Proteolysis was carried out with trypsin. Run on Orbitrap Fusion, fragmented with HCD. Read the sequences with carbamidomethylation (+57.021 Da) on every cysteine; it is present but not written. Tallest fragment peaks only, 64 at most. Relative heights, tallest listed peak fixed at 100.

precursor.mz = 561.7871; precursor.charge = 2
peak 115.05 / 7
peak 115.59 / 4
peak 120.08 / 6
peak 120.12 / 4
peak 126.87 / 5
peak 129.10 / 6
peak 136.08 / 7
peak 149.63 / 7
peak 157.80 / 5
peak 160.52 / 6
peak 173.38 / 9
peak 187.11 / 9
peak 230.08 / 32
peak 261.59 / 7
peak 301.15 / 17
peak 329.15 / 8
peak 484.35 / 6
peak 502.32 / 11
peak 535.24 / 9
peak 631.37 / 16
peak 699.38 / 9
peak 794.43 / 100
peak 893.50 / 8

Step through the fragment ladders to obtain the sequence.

The precursor ion (m/z 561.7871, charge 2+) has a neutral mass of 1121.560 Da.

y-ion series, C-terminus onward, starting at 19.018 (water plus a proton):
y? 502.32: +483.30 = a gap of unknown composition
y? 631.37: +129.05 = possibly E
y? 794.43: +163.06 = Y
y? 893.50: +99.07 = V
Step from the final y ion to the whole peptide (MH+): 229.07 = a gap consistent with D + N

From the N-terminus, the b series, with one proton (1.007) as its origin:
b? 115.05: +114.04 = possibly N, or G + G
b? 230.08: +115.03 = D
b? 329.15: +99.07 = V

Reading, N- to C-terminus: [114.04]DVY[129.05][483.30] (unresolved stretches are given as masses).

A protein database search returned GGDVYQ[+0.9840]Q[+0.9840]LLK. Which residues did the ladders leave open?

114.04 Da is GG, whose residues add up to 114.043.
129.05 Da is Q[+0.9840], whose residues add up to 129.043.
483.30 Da is Q[+0.9840]LLK, whose residues add up to 483.306.
Total: 1121.560 Da calculated, 1121.560 Da from the precursor.

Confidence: firm, 99%
Peak identities: 115.05 (b2+), 129.10 (y1-H2O+), 136.08 (imm. Y), 230.08 (b3+), 301.15 (a4+), 329.15 (b4+), 502.32 (y4+), 535.24 (int. YQ[+0.9840]Q[+0.9840]L), 631.37 (y5+), 794.43 (y6+), 893.50 (y7+)